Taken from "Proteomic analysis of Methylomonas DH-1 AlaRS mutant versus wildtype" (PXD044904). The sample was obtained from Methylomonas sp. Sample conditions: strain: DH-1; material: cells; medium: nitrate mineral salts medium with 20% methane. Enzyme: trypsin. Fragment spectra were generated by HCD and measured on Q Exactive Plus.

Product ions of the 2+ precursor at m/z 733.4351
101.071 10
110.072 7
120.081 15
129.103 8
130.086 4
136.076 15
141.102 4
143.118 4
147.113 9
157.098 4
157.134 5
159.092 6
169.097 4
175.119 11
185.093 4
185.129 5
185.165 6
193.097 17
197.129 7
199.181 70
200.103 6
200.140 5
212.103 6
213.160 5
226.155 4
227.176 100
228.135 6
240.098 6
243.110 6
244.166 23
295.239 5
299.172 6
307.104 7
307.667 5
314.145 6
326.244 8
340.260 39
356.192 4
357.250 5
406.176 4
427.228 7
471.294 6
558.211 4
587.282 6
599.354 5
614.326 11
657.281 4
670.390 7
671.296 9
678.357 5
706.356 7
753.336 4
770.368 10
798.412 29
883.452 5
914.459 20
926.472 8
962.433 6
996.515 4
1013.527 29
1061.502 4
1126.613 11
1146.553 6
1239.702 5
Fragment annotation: 147.113: y1, 244.166: y2, 357.250: y3, 471.294: y4, 599.354: y5, 670.390: y6, 914.459: y8, 1013.527: y9, 1126.613: y10, 1239.702: y11, 227.176: b2, 340.260: b3, 129.103: y1-H2O, 130.086: y1-NH3, 226.155: y2-H2O, 199.181: a2, 185.165: internal-IV-CO, 200.103: internal-AQ, 200.140: internal-NL-CO, 213.160: internal-IV, 228.135: internal-NL, 243.110: internal-QN, 314.145: internal-AQN, 326.244: internal-LIV, 356.192: internal-QNL, 427.228: internal-AQNL, 101.071: Q immonium
What it could be: {"LLLIVDEAQNLPK": 0.99}
Elemental formula: C67H116N16O20
Calculated monoisotopic mass: 1464.8552 Da
Explained intensity: 60%
Bond coverage: 10 of 12
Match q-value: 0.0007
Neutral mass: 1464.856 Da
Order taken from the database: D6-E7